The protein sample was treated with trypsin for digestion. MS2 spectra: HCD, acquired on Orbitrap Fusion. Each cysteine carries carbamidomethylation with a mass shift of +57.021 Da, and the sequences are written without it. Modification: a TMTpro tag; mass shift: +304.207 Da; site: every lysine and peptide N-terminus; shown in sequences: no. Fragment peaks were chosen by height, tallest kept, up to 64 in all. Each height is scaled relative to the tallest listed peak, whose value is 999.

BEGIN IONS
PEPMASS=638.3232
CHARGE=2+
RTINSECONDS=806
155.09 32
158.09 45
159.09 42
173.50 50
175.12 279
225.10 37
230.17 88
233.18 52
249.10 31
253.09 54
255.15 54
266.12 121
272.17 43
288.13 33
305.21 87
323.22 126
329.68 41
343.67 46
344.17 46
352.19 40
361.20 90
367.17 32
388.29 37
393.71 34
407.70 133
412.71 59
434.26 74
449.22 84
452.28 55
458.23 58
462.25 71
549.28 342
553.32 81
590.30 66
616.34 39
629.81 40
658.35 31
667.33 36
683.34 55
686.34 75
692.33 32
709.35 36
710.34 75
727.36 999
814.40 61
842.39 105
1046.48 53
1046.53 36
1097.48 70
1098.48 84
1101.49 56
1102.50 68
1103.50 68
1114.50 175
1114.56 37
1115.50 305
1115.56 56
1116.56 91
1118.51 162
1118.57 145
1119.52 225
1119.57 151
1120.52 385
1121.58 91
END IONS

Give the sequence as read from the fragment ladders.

The precursor sits at m/z 638.3232 with charge 2+, so the neutral mass is 1274.632 Da.

y series, reading in from the C-terminus, initial value water plus a proton (19.018):
y1 175.12: +156.10 = R
y2 361.20: +186.08 = W
y3 462.25: +101.05 = T
y4 590.30: +128.05 = Q
y5 727.36: +137.06 = H
y6 842.39: +115.03 = D
Beyond the last y ion, up to the whole peptide (MH+): 433.25 = E with the terminal +304.21

For the b series, read from the N-terminus and start from a proton (1.007):
b1 434.26: +433.25 = E with the terminal +304.21
b2 549.28: +115.02 = D
b3 686.34: +137.06 = H
b4 814.40: +128.06 = Q
Spacing between the final b ion and MH+ minus water: 443.23 = residues left unassigned

Record: peptide EDHQTWR, matched; mass 1274.633 Da, calculated.

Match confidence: 0.95
Annotated peaks:
158.09 y1-NH3
159.09 W immonium
175.12 y1
225.10 int(DH-CO)
253.09 int(DH)
266.12 int(HQ)
288.13 int(TW)
305.21 whole tag
344.17 y2-NH3
361.20 y2
367.17 int(HQT)
407.70 b4++
434.26 b1
449.22 b5-H2O++
458.23 b5++
462.25 y3
549.28 b2
590.30 y4
629.81 precursor-NH3++
658.35 a3
686.34 b3
709.35 y5-H2O
710.34 y5-NH3
727.36 y5
814.40 b4
842.39 y6